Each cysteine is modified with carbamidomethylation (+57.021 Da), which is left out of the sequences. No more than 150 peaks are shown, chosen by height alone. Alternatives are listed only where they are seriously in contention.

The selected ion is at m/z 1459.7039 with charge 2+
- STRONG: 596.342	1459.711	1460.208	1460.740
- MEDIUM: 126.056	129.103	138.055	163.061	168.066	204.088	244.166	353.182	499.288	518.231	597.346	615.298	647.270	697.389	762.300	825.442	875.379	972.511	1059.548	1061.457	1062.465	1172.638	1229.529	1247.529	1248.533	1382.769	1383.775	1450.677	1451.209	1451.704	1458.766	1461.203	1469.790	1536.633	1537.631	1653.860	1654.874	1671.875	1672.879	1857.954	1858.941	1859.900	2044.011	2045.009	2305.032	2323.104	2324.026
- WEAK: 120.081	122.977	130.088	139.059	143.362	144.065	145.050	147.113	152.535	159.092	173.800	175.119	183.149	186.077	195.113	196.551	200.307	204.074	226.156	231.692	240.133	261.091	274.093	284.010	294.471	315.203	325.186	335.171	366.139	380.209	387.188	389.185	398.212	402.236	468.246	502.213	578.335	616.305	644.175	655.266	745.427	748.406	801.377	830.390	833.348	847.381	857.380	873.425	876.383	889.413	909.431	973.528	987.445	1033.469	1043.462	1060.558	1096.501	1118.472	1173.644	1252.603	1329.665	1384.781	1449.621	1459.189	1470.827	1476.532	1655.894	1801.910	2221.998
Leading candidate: MEKEEDLWGEW[+15.9949]SPILSFQTPPSAPK (prob. 99%)
Monoisotopic mass: 2917.3844 Da; Bonds covered: 22 of 24; From protein: Interleukin-27 receptor subunit alpha (IL27RA, Q6UWB1); Protein positions: 210-234; Protein's organism: Homo sapiens; Measured neutral mass: 2917.393 Da; Stretches of unproven order: M1-E2, P13-I14
Fragment assignments: 120.081 -> immonium F | 129.103 -> y1-18 | 130.088 -> y1-17 | 147.113 -> y1 | 159.092 -> immonium W | 195.113 -> internal PP | 226.156 -> y2-18 | 244.166 -> y2 | 261.091 -> b2 | 315.203 -> y3 | 353.182 -> internal PPSA | 387.188 -> internal EKE | 389.185 -> b3 | 402.236 -> y4 | 499.288 -> y5 | 502.213 -> internal KEED | 518.231 -> b4 | 578.335 -> y6-18 | 596.342 -> y6 | 597.346 -> y6 iso1 | 647.270 -> b5 | 697.389 -> y7 | 762.300 -> b6 | 825.442 -> y8 | 857.380 -> b7-18 | 875.379 -> b7 | 876.383 -> b7 iso1 | 972.511 -> y9 | 1033.469 -> a8 | 1043.462 -> b8-18 | 1059.548 -> y10 | 1060.558 -> y10 iso1 | 1061.457 -> b8 | 1062.465 -> b8 iso1 | 1118.472 -> b9 | 1172.638 -> y11 | 1173.644 -> y11 iso1 | 1229.529 -> b10-18 | 1247.529 -> b10 | 1248.533 -> b10 iso1 | 1329.665 -> y23^2 | 1382.769 -> y13 | 1383.775 -> y13 iso1 | 1384.781 -> y13 iso2 | 1449.621 -> b11 | 1450.677 -> precursor-18^2 | 1451.209 -> precursor-17^2 | 1451.704 -> precursor-17^2 iso1 | 1459.711 -> precursor^2 | 1460.208 -> precursor^2 iso1 | 1469.790 -> y14 | 1536.633 -> b12 | 1537.631 -> b12 iso1 | 1653.860 -> y15-18 | 1654.874 -> y15-18 iso1 | 1671.875 -> y15 | 1672.879 -> y15 iso1 | 1857.954 -> y17 | 2044.011 -> y18 | 2045.009 -> y18 iso1 | 2221.998 -> b18 | 2305.032 -> b19-18

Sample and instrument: Sample origin: Homo sapiens. The digestion used trypsin. Precursors were fragmented using HCD.